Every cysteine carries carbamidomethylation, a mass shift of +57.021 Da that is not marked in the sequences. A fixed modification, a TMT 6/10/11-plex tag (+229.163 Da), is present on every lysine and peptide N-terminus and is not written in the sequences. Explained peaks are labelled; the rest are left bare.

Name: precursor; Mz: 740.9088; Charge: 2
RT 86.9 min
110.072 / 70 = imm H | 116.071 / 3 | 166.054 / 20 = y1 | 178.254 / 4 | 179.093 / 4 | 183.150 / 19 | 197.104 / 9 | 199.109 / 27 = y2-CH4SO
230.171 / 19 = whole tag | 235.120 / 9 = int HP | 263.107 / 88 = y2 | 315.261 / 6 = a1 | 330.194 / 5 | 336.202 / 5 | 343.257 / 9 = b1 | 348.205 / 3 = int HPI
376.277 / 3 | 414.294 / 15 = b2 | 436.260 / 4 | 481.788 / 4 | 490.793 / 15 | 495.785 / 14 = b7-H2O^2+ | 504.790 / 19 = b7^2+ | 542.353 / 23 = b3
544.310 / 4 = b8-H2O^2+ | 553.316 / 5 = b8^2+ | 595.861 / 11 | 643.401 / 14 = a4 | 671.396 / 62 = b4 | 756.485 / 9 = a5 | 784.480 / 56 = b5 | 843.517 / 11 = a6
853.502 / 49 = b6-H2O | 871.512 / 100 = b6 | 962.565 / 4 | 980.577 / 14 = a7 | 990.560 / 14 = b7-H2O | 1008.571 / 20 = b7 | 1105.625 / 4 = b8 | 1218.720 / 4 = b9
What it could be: {"LAQELSHPIPM(+15.99)": "80%", "LAQELSHPIP(+15.99)M": "20%"}
From protein: GTPase HflX (hflX, B8FWD8)
Residues: 501-511
Protein's organism: Desulfitobacterium hafniense
Measured neutral mass: 1479.803 Da

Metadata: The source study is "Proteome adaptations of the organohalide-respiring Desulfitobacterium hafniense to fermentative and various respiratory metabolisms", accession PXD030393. Taxon: Desulfitobacterium hafniense DCB-2. Recorded for this sample: strain: DCB-2; material: cells; extract: OFF-Gel peptide fraction; fraction: 05. Peptides were produced with trypsin as the protease. Fragmentation: HCD; instrument: Orbitrap Fusion Lumos.